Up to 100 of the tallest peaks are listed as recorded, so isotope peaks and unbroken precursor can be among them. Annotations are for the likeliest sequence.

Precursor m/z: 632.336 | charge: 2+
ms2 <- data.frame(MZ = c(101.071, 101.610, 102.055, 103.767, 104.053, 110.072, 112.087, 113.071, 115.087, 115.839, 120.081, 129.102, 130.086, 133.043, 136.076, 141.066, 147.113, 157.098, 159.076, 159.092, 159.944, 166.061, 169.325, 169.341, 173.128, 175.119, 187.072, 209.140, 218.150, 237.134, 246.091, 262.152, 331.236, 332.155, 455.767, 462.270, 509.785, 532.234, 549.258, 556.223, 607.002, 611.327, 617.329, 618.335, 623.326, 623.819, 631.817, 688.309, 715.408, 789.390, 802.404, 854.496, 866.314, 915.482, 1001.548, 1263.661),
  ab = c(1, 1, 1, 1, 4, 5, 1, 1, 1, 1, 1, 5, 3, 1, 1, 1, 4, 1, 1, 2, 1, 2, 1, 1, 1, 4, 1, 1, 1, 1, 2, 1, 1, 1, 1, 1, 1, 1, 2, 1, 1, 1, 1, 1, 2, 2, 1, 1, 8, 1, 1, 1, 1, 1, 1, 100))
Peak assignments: 104.053 [immonium M] | 112.087 [immonium R-17] | 120.081 [immonium F] | 175.119 [y1] | 246.091 [b2] | 262.152 [y2] | 332.155 [y3-17] | 462.270 [y4] | 509.785 [y9(2+)] | 532.234 [b4-17] | 549.258 [b4] | 623.326 [precursor-18(2+)] | 623.819 [precursor-17(2+)] | 715.408 [y7] | 802.404 [b7] | 854.496 [y8-17] | 915.482 [b8] | 1001.548 [y9-17] | 1263.661 [precursor]
Possible peptides:
#1 MNFRPGVLSSR	0.90
PTMs: none
Share of listed intensity explained: 78%
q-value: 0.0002
Protein match: Inter-alpha-trypsin inhibitor heavy chain H4 (ITIH4, Q14624)
Residues: 658-668
Taxon: Homo sapiens

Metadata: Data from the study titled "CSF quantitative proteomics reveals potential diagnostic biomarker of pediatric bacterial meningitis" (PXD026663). The analysed material came from Homo sapiens. Recorded for this sample: material: cerebrospinal fluid. Proteins were cut into peptides with trypsin. The experiment used Q Exactive as its mass spectrometer. Fragment peaks have been charge-reduced to 1+ wherever their charge could be determined.